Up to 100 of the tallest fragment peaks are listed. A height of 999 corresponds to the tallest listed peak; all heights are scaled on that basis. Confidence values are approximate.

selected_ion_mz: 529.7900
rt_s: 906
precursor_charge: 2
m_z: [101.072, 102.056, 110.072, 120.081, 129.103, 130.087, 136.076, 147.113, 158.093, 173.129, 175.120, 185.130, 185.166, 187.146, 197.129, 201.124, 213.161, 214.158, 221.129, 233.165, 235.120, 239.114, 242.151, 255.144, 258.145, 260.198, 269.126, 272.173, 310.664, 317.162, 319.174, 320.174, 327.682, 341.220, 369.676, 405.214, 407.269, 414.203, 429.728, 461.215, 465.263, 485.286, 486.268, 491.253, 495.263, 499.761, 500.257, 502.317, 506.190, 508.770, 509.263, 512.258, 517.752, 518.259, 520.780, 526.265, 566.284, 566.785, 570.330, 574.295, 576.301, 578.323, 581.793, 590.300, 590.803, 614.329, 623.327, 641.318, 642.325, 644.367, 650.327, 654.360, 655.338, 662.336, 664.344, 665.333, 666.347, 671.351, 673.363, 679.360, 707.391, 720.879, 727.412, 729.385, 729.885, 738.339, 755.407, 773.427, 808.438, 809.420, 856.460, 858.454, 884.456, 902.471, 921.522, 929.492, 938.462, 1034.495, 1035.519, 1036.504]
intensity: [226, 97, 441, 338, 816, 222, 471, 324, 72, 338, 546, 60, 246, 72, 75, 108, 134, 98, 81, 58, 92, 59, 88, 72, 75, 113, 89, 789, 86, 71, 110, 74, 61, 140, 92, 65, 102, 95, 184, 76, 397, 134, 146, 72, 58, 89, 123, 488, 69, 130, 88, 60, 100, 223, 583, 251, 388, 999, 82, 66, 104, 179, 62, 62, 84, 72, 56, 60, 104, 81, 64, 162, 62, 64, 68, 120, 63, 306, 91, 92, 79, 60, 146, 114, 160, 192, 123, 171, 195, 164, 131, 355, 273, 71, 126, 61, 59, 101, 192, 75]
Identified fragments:
m/z 520.780: precursor-H2O^2
m/z 175.120: y1
m/z 136.076: imm Y
m/z 858.454: y7
m/z 120.081: imm F
m/z 173.129: a2
m/z 884.456: b8
m/z 526.265: y4
m/z 429.728: y7^2
m/z 654.360: y5
m/z 486.268: y8^2
m/z 856.460: a8
m/z 319.174: y5-NH3^2
m/z 201.124: b2
m/z 258.145: b3
m/z 158.093: y1-NH3
m/z 405.214: b4
m/z 327.682: y5^2
Sequence: SLGFKYSTR, good
PTMs: none | Elemental formula: C48H75N13O14 | Calculated monoisotopic mass: 1057.5556 Da | Mass error: +9.3 ppm | Intensity explained: 26% | Backbone bonds with an ion: 6 of 8 | Protein match: DNA-directed RNA polymerase subunit beta' (rpoC, A0A8S0WLQ8) | Residues: 612-620 | Order not fixed by the main ion series: Y6-T8
Probable second peptide in the scan: KTSNPHITHYFIK [z=3] - y1 147.113, y2 260.198, y3 407.269, y4 570.330, y5 707.391, y6 808.438, y7 921.522

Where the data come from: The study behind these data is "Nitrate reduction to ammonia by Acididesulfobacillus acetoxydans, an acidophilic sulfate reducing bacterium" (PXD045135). Sample: Acididesulfobacillus acetoxydans. Sample details: strain: DSM 29876; material: cells; medium: anoxic basal medium with glycerol and yeast extract; time: mid-exponential phase; treatment: sulfate as electron acceptor (20 mM sulfate). Proteins were proteolysed with trypsin. Measured on Orbitrap Exploris 480 (HCD).